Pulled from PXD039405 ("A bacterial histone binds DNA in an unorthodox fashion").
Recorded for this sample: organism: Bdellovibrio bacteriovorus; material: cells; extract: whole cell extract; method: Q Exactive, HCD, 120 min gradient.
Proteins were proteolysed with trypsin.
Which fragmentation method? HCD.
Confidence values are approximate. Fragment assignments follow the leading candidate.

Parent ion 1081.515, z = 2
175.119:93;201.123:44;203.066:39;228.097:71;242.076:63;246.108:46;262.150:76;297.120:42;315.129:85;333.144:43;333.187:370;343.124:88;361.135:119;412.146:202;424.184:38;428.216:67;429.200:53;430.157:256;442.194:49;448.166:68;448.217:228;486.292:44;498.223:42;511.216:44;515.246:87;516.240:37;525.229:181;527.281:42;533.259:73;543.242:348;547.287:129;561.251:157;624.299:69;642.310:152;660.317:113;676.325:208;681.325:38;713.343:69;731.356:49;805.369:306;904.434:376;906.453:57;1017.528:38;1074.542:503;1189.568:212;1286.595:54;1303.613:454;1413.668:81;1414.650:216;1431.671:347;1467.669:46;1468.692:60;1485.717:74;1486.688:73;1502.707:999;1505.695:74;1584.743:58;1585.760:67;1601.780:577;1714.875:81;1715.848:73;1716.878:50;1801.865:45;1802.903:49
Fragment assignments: [(175.119, "y1 +R"), (262.150, "y2 +S"), (333.187, "y3 +A"), (448.217, "y4 +D"), (547.287, "y5 +V"), (676.325, "y6 +E"), (805.369, "y7 +E"), (904.434, "y8 +V"), (1017.528, "y9 +I"), (1074.542, "y10 +G"), (1189.568, "y11 +D"), (1303.613, "y12 +N"), (1431.671, "y13 +Q"), (1502.707, "y14 +A"), (1601.780, "y15 +V"), (1714.875, "y16 +I"), (203.066, "b2 +DS"), (361.135, "b4 +GT"), (448.166, "b5 +S"), (561.251, "b6 +I"), (660.317, "b7 +V"), (731.356, "b8 +A"), (1486.688, "b15"), (1286.595, "y12-NH3"), (1413.668, "y13-H2O"), (1414.650, "y13-NH3"), (1584.743, "y15-NH3"), (242.076, "b3-H2O"), (343.124, "b4-H2O"), (430.157, "b5-H2O"), (543.242, "b6-H2O"), (642.310, "b7-H2O"), (713.343, "b8-H2O"), (1468.692, "b15-H2O"), (533.259, "a6"), (201.123, "internal SI"), (228.097, "internal SGT-H2O"), (246.108, "internal SGT"), (1585.760, "y15-NH3 M+1")]
Sequences that fit: {"DSGTSIVAQNDGIVEEVDASR": "99%"}
Molecular formula: C87H144N26O38
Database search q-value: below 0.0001
Protein: DNA-directed RNA polymerase subunit beta (rpoB, Q6MJ09)
Residues: 734-754
Organism: Bdellovibrio bacteriovorus
Measured neutral mass: 2161.015 Da
Order not fixed by the main ion series: D1-S2, G3-T4